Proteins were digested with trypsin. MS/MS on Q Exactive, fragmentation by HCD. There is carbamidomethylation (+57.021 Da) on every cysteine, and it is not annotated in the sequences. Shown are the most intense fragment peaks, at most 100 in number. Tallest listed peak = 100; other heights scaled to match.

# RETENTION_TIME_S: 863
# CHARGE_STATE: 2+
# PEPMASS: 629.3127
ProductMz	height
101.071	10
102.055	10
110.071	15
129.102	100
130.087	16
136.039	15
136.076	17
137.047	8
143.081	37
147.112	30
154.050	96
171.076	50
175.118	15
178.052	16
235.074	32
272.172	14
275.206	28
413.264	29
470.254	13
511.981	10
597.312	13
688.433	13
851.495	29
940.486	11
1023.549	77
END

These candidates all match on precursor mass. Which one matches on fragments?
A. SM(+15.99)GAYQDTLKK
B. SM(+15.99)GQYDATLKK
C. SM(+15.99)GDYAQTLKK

Option C. The matched b and y ions number 4 for A, 4 for B and 6 for C.

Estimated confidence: firm
Fragment assignments: imm Q at 101.071, y1-H2O at 129.102, y1-NH3 at 130.087, imm Y at 136.076, y1 at 147.112, b2-CH4SO at 171.076, b2 at 235.074, y2 at 275.206, p-CH4SO^2+ at 597.312, y6 at 688.433, y7 at 851.495, y9 at 1023.549